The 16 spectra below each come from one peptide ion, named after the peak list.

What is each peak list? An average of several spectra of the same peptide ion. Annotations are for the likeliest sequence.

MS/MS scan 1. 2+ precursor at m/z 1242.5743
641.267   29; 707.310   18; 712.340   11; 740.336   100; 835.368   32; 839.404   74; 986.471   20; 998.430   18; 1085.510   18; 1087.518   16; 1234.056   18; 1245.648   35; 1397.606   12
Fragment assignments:
y7: 707.310
y9 +GA: 835.368
y10 +Y: 998.430
y14: 1397.606
b6: 641.267
b7 +V: 740.336
b8 +V: 839.404
b9 +F: 986.471
b10 +T: 1087.518
a7: 712.340
prec-17^2: 1234.056
Leading candidate: AEDPDLVVFTGDNIYGADSTDAAK
Probability: 90%
Chemical formula: C107H162N26O42

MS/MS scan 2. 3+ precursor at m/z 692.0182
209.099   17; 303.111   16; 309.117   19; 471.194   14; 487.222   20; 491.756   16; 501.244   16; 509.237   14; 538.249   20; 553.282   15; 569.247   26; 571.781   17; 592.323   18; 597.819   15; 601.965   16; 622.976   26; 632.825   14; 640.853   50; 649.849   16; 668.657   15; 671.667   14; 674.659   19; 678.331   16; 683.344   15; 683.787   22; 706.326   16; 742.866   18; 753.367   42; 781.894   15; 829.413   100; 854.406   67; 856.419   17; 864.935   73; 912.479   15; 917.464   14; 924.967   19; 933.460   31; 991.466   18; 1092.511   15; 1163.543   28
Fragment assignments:
y4: 569.247
y6 +AL: 753.367
y7 +T: 854.406
y8 +H: 991.466
y9 +T: 1092.511
y10 +A: 1163.543
y16^2: 829.413
y17^2 +A: 864.935
y18^2 +H: 933.460
b2 +AH: 209.099
b11^2: 491.756
y8-18^2: 487.222
y9-17^2: 538.249
y17-17^2: 856.419
Leading candidate: AHHAPAAALAATHTALAC[Carbamidomethyl]YR
Probability: 90%
Chemical formula: C90H140N30O25S

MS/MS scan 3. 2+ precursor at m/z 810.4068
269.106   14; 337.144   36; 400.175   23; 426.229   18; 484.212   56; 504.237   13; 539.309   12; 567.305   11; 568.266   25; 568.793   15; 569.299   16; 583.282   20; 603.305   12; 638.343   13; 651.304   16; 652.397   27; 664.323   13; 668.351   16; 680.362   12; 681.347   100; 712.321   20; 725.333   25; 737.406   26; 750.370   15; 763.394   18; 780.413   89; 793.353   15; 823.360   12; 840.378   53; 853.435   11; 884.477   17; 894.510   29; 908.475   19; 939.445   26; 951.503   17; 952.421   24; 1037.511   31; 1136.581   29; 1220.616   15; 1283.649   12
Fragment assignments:
y3 +FGN: 337.144
y4 +F: 484.212
y5 +V: 583.282
y6 +E: 712.321
y7 +Q: 840.378
y8 +V: 939.445
y11 +PAL: 1220.616
b4: 400.175
b6 +PA: 568.266
b7 +L: 681.347
b8 +V: 780.413
b9 +Q: 908.475
b10 +E: 1037.511
b11 +V: 1136.581
b12 +F: 1283.649
y7-17: 823.360
b7-17: 664.323
b8-17: 763.394
internal-QEVF: 504.237
internal-PALVQE: 638.343
Leading candidate: ANVDPALVQEVFFGN
Probability: 99%
Chemical formula: C74H110N18O23

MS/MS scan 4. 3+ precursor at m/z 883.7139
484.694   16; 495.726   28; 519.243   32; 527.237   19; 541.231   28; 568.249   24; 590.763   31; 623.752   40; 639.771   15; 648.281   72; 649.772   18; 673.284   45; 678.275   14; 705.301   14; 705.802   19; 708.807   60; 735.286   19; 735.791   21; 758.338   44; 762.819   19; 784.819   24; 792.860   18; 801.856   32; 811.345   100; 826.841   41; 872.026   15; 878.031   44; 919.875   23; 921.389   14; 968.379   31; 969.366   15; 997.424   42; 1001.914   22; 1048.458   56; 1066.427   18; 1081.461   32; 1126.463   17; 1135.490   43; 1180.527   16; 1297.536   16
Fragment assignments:
y4: 519.243
y5 +E: 648.281
y6 +Y: 811.345
y7 +W: 997.424
y8 +E: 1126.463
y10 +GN: 1297.536
y12^2 +DG: 735.286
y13^2 +V: 784.819
y15^2 +C[Carbamidomethyl]I: 921.389
b9: 968.379
b9^2: 484.694
b10 +I: 1081.461
b10^2: 541.231
b11 +V: 1180.527
b11^2: 590.763
b14^2 +DGG: 705.301
b16^2 +NE: 826.841
b17^2 +W: 919.875
b12-17^2: 639.771
prec-17^3: 878.031
b14^2 M+1: 705.802
y12^2 M+1: 735.791
b9 M+1: 969.366
Leading candidate: AAHLDQGDC[Carbamidomethyl]IVDGGNEWYENTER
Probability: 99%
Chemical formula: C110H161N33O42S

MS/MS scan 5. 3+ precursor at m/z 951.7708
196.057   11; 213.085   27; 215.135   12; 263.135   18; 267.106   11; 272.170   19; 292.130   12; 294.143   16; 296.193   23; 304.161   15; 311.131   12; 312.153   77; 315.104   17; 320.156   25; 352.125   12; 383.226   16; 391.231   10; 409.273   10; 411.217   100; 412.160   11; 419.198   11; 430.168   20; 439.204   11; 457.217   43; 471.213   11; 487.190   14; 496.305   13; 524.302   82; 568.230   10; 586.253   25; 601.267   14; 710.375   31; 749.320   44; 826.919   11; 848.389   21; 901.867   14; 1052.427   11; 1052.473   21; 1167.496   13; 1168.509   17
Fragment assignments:
y2 +PF: 263.135
y3 +G: 320.156
y4 +H: 457.217
y5 +E: 586.253
y6 +Y: 749.320
y7 +V: 848.389
y9 +GF: 1052.473
y10 +D: 1167.496
y16^2: 901.867
b2 +DP: 213.085
b3 +V: 312.153
b4 +V: 411.217
b5 +L: 524.302
b6 +W: 710.375
y4-18: 439.204
y5-18: 568.230
b3-18: 294.143
a4: 383.226
a5: 496.305
internal-EH: 267.106
internal-PVV: 296.193
internal-GFV: 304.161
internal-PGC[Carbamidomethyl]: 315.104
internal-PVVL: 409.273
internal-YEH-18: 412.160
internal-YEH: 430.168
internal-YEHG: 487.190
y10 M+1: 1168.509
Leading candidate: DPVVLWLNGGPGC[Carbamidomethyl]SSFDGFVYEHGPF
Probability: 99%
Chemical formula: C133H181N31O38S

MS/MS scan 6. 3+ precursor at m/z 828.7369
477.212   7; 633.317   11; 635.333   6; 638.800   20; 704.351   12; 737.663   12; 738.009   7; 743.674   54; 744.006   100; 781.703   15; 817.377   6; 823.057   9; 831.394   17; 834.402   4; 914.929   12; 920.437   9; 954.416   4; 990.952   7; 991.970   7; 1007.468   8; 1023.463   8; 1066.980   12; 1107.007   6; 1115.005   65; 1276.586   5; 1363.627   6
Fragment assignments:
y6: 633.317
y7 +A: 704.351
y9 +SE: 920.437
y10 +S: 1007.468
y13 +PAT: 1276.586
y13^2: 638.800
y14 +S: 1363.627
y18^2: 914.929
y22^2: 1115.005
y22^3: 743.674
b17-18^2: 817.377
prec-17^3: 823.057
y22^3 M+1: 744.006
Leading candidate: AALPSSEQSHISPATSSEAQGATTR
Probability: 90%
Chemical formula: C101H166N32O41

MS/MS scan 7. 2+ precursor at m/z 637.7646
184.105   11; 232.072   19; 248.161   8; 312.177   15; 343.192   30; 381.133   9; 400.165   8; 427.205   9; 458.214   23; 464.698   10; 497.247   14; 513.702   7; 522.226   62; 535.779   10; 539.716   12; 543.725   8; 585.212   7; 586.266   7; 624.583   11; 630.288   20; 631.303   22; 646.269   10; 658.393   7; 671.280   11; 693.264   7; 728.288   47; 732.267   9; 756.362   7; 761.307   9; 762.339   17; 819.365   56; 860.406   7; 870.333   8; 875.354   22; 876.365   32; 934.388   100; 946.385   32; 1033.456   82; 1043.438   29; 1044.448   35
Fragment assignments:
y2 +HR: 312.177
y3 +D: 427.205
y5 +ED: 671.280
y6 +G: 728.288
y7 +F: 875.354
y8 +A: 946.385
y9 +P: 1043.438
y9^2: 522.226
b2 +C[Carbamidomethyl]A: 232.072
b4 +PA: 400.165
y8-18^2: 464.698
y9-17^2: 513.702
y9 M+1: 1044.448
Leading candidate: C[Carbamidomethyl]APAFGEDDHR
Probability: 99%
Chemical formula: C52H75N17O19S

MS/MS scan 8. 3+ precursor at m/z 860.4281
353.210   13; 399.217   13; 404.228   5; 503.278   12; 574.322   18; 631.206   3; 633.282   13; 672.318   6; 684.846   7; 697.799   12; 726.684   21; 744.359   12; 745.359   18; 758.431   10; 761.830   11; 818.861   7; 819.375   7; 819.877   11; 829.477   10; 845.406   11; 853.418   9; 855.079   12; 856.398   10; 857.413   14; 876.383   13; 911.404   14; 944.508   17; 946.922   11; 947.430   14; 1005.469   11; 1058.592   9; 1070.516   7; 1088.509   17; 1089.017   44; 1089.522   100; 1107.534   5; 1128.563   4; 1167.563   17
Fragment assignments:
y4: 404.228
y5 +V: 503.278
y6 +A: 574.322
y8 +AL: 758.431
y9 +A: 829.477
y10 +D: 944.508
b6: 631.206
b11^2: 633.282
b12^2 +E: 697.799
b13^2 +Q: 761.830
b16^2 +LDA: 911.404
b17^2 +A: 946.922
b20^2 +LAV: 1088.509
b17^2 M+1: 947.430
Leading candidate: DAEAEDLREHVEQLDAALAVATGR
Probability: 90%
Chemical formula: C107H175N33O41

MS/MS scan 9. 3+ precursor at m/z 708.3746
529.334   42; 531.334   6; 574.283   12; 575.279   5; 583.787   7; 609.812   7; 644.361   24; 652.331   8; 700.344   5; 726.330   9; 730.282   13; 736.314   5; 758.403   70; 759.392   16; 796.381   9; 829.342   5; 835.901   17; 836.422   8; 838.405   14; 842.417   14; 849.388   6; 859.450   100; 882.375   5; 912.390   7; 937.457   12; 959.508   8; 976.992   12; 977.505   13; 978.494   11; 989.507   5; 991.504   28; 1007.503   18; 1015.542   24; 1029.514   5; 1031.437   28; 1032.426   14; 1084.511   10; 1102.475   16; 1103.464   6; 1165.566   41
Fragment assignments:
y5: 529.334
y6 +D: 644.361
y7 +N: 758.403
y8 +T: 859.450
y10 +GV: 1015.542
y19^2: 976.992
b10: 1007.503
b12 +TG: 1165.566
y8-17: 842.417
y14-18^2: 700.344
b12-18^2: 574.283
y19^2 M+1: 977.505
Leading candidate: AVAIVHN[Deamidated]ETATGVTNDLAAVR
Probability: 90%
Chemical formula: C90H151N27O32

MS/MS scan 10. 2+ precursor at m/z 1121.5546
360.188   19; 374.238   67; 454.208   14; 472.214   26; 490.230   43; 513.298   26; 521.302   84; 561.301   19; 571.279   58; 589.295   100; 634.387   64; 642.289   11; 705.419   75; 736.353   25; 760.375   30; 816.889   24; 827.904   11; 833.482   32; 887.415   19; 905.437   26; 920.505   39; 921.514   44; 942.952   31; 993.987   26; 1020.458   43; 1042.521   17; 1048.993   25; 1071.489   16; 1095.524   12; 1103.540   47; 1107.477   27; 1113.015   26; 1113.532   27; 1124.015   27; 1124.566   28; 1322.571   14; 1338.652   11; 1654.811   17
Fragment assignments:
y3 +NIK: 374.238
y4 +F: 521.302
y5 +L: 634.387
y6 +A: 705.419
y7 +Q: 833.482
y8 +S: 920.505
y19^2: 1042.521
b5: 490.230
b6 +V: 589.295
b9 +STQ: 905.437
b10 +D: 1020.458
b11 +S: 1107.477
b13 +SQ: 1322.571
b5-18: 472.214
b6-18: 571.279
b9-18: 887.415
a6: 561.301
prec-17^2: 1113.015
y8 M+1: 921.514
prec-17^2 M+1: 1113.532
Leading candidate: ASVTMVSTQDSSQSQALFNIK
Probability: 99%
Chemical formula: C94H156N26O35S

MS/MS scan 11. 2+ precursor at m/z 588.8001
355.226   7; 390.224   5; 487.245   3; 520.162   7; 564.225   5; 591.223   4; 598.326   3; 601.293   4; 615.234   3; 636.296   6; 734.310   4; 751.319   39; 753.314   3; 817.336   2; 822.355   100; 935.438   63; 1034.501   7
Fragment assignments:
y4: 390.224
y6 +MD: 636.296
y7 +D: 751.319
y8 +A: 822.355
y9 +L: 935.438
y10 +V: 1034.501
b4: 355.226
y5-18: 487.245
y7-17: 734.310
Leading candidate: AAVLADMDSVGK
Probability: 99%
Chemical formula: C49H85N13O18S

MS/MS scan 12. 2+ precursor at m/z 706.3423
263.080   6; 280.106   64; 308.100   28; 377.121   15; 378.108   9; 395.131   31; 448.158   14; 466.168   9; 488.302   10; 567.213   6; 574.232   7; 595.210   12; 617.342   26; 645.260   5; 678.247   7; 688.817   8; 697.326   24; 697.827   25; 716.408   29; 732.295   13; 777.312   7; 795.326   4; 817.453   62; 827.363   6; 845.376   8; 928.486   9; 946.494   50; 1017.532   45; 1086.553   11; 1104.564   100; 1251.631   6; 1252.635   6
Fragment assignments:
y4: 488.302
y5 +E: 617.342
y6 +V: 716.408
y7 +T: 817.453
y8 +E: 946.494
y9 +A: 1017.532
y10 +S: 1104.564
y11 +F: 1251.631
b2 +C[Carbamidomethyl]F: 308.100
b3 +S: 395.131
b4 +A: 466.168
b5 +E: 595.210
b7 +TV: 795.326
y8-18: 928.486
y10-18: 1086.553
b3-18: 377.121
b4-18: 448.158
b6-18: 678.247
b7-18: 777.312
a2: 280.106
a5: 567.213
prec-18^2: 697.326
prec-17^2: 697.827
y11 M+1: 1252.635
Leading candidate: C[Carbamidomethyl]FSAETVEDIIK
Probability: 99%
Chemical formula: C61H98N14O22S

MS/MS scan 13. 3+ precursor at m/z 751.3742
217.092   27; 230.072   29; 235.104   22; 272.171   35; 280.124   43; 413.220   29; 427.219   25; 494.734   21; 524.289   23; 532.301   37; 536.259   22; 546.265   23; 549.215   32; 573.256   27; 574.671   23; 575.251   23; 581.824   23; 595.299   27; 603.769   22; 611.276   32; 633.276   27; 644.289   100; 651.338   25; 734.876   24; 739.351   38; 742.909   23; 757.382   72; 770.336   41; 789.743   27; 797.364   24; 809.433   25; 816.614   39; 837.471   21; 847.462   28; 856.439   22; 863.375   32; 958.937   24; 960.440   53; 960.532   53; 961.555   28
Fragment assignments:
y2 +PR: 272.171
y5 +ADD: 573.256
y6 +A: 644.289
y7 +L: 757.382
y8 +V: 856.439
b5: 546.265
b9: 960.440
y7-18: 739.351
y18-18^2: 958.937
Leading candidate: AVFVEEGDIATYTVLAADDPR
Probability: 90%
Chemical formula: C100H154N24O35
Source protein: Isoflavone reductase homolog IRL (IRL, P52580)
Residues: 187-207
Taxon: Zea mays

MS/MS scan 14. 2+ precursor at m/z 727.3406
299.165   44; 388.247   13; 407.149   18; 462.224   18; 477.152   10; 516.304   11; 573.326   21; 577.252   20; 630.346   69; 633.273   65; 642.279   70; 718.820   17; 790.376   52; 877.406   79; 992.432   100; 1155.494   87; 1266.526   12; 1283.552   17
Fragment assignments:
y4: 388.247
y6 +GA: 516.304
y7 +G: 573.326
y8 +G: 630.346
y9 +C[Carbamidomethyl]: 790.376
y10 +S: 877.406
y11 +D: 992.432
y12 +Y: 1155.494
y13 +Q: 1283.552
y13^2: 642.279
b3 +AVQ: 299.165
b4 +Y: 462.224
b5 +D: 577.252
y13-17: 1266.526
y13-18^2: 633.273
prec-17^2: 718.820
internal-QYD: 407.149
Leading candidate: AVQYDSC[Carbamidomethyl]GGGAAGLK
Probability: 99%
Chemical formula: C60H96N18O22S

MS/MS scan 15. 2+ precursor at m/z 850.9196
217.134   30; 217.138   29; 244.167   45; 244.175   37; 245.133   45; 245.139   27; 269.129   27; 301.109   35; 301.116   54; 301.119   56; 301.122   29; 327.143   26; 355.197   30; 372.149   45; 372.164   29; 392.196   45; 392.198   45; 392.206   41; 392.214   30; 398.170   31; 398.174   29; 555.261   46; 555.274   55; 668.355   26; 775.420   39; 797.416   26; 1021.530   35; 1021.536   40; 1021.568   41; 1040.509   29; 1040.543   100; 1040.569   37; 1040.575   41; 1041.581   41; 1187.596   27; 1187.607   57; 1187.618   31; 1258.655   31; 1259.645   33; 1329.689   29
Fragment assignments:
y2 +PK: 244.167
y8: 1040.543
y9 +F: 1187.618
y10 +A: 1258.655
y11 +A: 1329.689
b3 +DGQ: 301.116
b4 +A: 372.149
y3-18: 355.197
internal-FPF: 392.198
internal-PFFY: 555.261
internal-PFFYI: 668.355
y10 M+1: 1259.645
Leading candidate: DGQAAAFPFFYIEPK
Probability: 90%
Chemical formula: C83H113N17O22

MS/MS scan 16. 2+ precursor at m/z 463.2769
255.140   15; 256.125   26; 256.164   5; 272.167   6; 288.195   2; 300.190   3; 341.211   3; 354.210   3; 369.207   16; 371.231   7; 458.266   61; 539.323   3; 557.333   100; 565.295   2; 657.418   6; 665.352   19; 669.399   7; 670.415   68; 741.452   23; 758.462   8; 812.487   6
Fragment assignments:
y2 +PR: 272.167
y3 +V: 371.231
y4 +S: 458.266
y5 +V: 557.333
y6 +L: 670.415
y7 +A: 741.452
y8 +A: 812.487
b3 +[Acetyl]-AAA: 256.125
b4 +L: 369.207
y2-17: 255.140
y3-17: 354.210
y5-18: 539.323
a4: 341.211
internal-AAL: 256.164
internal-LVS: 300.190
Leading candidate: [Acetyl]-AAALVSVPR
Probability: 99%
Chemical formula: C41H72N12O12
Source protein: IN2-2 protein (IN2-2, P49249)
Residues: 2-10
Taxon: Zea mays

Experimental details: The sample material stems from Zea mays. The fragments were produced by CID.